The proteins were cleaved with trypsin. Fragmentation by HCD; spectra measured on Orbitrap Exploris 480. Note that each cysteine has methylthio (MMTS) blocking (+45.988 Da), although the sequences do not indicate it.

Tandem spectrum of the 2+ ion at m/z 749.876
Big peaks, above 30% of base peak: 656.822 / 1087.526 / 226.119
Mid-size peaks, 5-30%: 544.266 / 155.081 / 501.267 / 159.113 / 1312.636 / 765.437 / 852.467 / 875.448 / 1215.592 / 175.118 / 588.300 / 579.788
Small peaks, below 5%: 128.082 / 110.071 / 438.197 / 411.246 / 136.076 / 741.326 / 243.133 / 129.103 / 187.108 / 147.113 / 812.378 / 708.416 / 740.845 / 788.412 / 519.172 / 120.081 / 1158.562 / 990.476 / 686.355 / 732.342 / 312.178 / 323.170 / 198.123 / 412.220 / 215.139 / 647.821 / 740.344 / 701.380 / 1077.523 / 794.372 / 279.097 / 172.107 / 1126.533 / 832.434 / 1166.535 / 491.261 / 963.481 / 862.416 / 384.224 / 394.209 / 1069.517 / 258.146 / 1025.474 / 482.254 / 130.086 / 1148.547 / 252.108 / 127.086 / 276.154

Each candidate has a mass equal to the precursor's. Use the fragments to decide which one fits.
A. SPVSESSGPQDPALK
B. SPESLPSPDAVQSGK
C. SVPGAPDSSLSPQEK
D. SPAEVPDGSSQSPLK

Select C (SVPGAPDSSLSPQEK). The b and y ion matches total 2 for A, 1 for B, 17 for C and 1 for D.

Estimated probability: 99%
Marked peaks:
* 147.113 = y1
* 276.154 = y2
* 501.267 = y4
* 588.300 = y5
* 701.380 = y6
* 788.412 = y7
* 875.448 = y8
* 990.476 = y9
* 1087.526 = y10
* 544.266 = y10++
* 1158.562 = y11
* 579.788 = y11++
* 1215.592 = y12
* 1312.636 = y13
* 656.822 = y13++
* 187.108 = b2
* 412.220 = b5
* 129.103 = y1-H2O
* 130.086 = y1-NH3
* 258.146 = y2-H2O
* 1069.517 = y10-H2O
* 647.821 = y13-H2O++
* 323.170 = b4-H2O
* 394.209 = b5-H2O
* 491.261 = b6-H2O
* 1077.523 = b12-H2O
* 159.113 = a2
* 384.224 = a5
* 127.086 = int(PG-CO)
* 155.081 = int(PG)
* 198.123 = int(PQ-CO)
* 226.119 = int(PQ)
* 438.197 = int(PGAPD)